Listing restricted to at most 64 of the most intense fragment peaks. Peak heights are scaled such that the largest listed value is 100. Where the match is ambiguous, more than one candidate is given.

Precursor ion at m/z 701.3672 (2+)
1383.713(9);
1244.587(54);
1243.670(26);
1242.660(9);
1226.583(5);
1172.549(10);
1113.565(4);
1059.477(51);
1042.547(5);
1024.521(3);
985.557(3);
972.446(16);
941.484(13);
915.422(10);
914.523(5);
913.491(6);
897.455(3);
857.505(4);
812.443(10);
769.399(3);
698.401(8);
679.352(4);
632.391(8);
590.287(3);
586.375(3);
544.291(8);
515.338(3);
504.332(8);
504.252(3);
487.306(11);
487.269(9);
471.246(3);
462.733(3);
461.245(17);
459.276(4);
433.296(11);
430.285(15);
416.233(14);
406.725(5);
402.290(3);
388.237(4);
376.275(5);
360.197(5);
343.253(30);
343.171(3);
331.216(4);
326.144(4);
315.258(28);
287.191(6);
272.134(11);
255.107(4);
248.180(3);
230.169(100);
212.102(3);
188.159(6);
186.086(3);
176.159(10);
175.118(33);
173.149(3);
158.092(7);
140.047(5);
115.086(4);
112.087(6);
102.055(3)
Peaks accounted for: 102.055 = immonium E, 112.087 = immonium R-17, 158.092 = y_1-17, 175.118 = y_1, 186.086 = internal AN, 212.102 = internal PN, 230.169 = cleaved tag, 272.134 = y_2-17, 315.258 = a_1, 326.144 = internal PNN, 343.171 = y_3-17, 343.253 = b_1, 360.197 = y_3, 402.290 = a_2, 430.285 = b_2, 461.245 = y_4, 487.306 = b_3, 590.287 = y_5, 698.401 = b_5, 812.443 = b_6, 913.491 = a_7, 915.422 = y_8, 941.484 = b_7, 972.446 = y_9, 1024.521 = b_8-18, 1059.477 = y_10, 1113.565 = b_9
Peptide call: [TMT6plex]-ISGPNNETANR
Reliability: confident, 99%
Mass error: -0.9 ppm
Residues the ladder does not order: P4-N5

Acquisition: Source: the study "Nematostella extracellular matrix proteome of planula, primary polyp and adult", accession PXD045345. The sample was obtained from Nematostella vectensis. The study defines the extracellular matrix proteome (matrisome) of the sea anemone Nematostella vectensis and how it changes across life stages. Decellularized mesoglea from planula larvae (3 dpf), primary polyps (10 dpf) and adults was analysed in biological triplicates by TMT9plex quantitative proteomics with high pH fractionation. Recorded for this sample: material: decellularized mesoglea (extracellular matrix). Digest: trypsin. Spectrometer: Q Exactive.